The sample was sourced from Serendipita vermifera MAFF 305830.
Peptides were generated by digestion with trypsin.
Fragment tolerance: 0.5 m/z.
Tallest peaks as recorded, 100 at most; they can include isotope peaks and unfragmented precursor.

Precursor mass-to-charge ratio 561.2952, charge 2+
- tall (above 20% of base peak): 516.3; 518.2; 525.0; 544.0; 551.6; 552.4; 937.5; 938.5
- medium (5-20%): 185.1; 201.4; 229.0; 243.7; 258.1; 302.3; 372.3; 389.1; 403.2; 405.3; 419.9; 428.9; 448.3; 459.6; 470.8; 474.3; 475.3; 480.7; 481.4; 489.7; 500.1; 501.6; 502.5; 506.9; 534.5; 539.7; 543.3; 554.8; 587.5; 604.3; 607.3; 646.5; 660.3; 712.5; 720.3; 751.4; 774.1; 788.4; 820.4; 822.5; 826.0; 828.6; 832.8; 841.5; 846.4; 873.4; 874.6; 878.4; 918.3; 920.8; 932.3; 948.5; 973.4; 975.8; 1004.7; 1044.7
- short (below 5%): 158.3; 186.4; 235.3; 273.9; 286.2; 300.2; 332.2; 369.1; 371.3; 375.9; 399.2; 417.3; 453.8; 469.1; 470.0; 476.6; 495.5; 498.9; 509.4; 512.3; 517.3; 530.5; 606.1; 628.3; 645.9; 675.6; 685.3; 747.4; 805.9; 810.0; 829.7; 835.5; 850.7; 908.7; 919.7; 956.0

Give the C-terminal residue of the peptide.
Lysine, K.

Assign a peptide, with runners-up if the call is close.
AIDAFQTVEK (99%)

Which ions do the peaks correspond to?
ion	m/z
b2	185.1
y2-H2O	258.1
b3	300.2
b4	371.3
b5	518.2
p-H2O++	552.4
y5	604.3
b6-H2O	628.3
b6	646.5
b7	747.4
y6	751.4
y7	822.5
b8	846.4
y8	937.5
y8 iso1	938.5

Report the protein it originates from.
Uncharacterized protein (M408DRAFT_327137, A0A0C3BHU2), residues 19 to 28.